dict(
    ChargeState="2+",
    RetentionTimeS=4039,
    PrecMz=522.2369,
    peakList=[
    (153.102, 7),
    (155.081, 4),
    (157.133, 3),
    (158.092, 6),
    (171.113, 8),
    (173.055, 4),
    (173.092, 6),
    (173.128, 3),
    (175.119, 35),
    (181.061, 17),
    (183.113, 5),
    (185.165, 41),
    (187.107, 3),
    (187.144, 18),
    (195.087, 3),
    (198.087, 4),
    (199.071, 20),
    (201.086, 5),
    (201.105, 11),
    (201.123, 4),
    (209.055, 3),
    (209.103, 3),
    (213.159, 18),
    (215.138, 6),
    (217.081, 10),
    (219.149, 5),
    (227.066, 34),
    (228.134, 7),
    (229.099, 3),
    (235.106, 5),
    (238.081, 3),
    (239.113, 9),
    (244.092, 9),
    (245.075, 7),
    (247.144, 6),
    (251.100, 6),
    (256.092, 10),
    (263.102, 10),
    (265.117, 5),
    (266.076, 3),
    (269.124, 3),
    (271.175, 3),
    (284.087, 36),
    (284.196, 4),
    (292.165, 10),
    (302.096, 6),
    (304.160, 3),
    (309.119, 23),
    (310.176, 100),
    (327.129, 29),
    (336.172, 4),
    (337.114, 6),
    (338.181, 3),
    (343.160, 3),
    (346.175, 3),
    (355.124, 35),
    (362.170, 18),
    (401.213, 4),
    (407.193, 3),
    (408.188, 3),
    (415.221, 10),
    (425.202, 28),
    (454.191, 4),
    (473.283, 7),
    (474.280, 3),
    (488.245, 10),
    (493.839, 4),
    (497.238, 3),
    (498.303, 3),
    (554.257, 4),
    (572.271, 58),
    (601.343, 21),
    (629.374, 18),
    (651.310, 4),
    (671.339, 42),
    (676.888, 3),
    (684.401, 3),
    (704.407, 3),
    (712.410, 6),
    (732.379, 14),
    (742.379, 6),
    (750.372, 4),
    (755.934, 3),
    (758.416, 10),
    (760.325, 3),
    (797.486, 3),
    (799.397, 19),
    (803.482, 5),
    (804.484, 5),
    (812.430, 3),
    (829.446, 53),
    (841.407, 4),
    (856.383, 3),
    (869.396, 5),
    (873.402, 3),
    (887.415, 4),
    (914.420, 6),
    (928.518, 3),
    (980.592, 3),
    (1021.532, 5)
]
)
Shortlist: {"EDGAVFDYK": "firm, 99%"}
Modified residues: none
Elemental formula: C47H66N10O17
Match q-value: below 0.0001
Measured neutral mass: 1042.459 Da
Order not fixed by the main ion series: Y8-K9
Peak labels:
a2+ 217.081
b2-H2O+ 227.066
GAV internal 228.134
DGA internal 244.092
b2+ 245.075
b3-H2O+ 284.087
y2-H2O+ 292.165
b3+ 302.096
y2+ 310.176
y5++ 336.172
DGAV internal 343.160
b4-H2O+ 355.124
VFD internal 362.170
y3-H2O+ 407.193
y3+ 425.202
b5-H2O+ 454.191
y4-H2O+ 554.257
y4+ 572.271
y5+ 671.339
y6+ 742.379
y7+ 799.397
y8+ 914.420
Further peaks fit a co-eluting peptide: LVAEGVNALR [z=2] - y1+ 175.119, b2+ 213.159, b3+ 284.196, y4+ 473.283, y6+ 629.374, y7+ 758.416, y8+ 829.446, y9+ 928.518

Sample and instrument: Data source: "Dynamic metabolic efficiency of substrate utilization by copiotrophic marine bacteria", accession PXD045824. The study covers Alteromonas macleodii and Ruegeria pomeroyi DSS-3. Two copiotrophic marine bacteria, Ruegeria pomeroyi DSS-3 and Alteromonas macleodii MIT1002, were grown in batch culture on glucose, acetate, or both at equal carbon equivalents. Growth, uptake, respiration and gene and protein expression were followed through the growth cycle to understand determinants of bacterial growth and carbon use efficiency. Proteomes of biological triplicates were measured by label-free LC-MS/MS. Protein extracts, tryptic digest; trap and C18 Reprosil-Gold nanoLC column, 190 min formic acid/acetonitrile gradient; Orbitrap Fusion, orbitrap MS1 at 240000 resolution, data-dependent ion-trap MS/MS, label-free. Experimental condition: strain: DSS-3; material: cells; medium: acetate. The protein sample was treated with trypsin for digestion. Acquisition was done on Orbitrap Fusion.